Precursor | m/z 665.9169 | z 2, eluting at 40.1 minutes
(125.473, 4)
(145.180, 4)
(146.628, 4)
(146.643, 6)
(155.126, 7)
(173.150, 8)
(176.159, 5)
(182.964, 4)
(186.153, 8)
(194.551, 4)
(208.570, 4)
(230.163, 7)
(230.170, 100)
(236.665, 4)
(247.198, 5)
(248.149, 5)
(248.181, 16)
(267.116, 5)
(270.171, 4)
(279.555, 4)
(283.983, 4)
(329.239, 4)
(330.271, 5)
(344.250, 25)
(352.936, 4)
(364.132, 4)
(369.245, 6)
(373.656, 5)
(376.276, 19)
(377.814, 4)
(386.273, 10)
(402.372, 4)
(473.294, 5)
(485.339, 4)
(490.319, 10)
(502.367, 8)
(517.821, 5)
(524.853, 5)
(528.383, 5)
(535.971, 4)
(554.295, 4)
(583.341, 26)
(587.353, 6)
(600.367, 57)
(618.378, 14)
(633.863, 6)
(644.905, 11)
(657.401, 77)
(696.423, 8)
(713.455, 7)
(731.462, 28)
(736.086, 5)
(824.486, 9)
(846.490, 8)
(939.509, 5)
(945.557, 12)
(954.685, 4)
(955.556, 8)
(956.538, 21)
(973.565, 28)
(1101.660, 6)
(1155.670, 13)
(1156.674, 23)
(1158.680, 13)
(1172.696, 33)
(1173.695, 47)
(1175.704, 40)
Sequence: [TMT6plex]-RVDIQNK[TMT6plex]
Certainty: very high
Mods: a TMT 6/10/11-plex tag on the N-terminus and a TMT 6/10/11-plex tag on K7
Formula: C52[13C]8H105N15[15N]2O16
Calculated mass: 1329.8134 Da
Backbone bonds with an ion: 6 of 6
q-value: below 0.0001
Measured neutral mass: 1329.819 Da
Residues whose order the peaks leave open: none
Peak identities: y(1) (376.276) | y(2) (490.319) | y(3) (618.378) | y(4) (731.462) | y(5) (846.490) | y(6) (945.557) | b(1) (386.273) | b(2) (485.339) | b(3) (600.367) | b(4) (713.455) | b(6) (955.556) | y(2)-17 (473.294) | b(3)-17 (583.341) | b(4)-17 (696.423) | b(5)-17 (824.486) | parent-17(2+) (657.401) | intact tag (230.170)

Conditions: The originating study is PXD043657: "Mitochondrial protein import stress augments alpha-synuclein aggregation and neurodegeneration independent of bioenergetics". Sample: Mus musculus. Sample conditions: material: spinal cord, Triton X-100 insoluble fraction; extract: 0.5% Triton X-100 insoluble fraction. Cleavage enzyme: trypsin. MS/MS acquired on Orbitrap Fusion Lumos.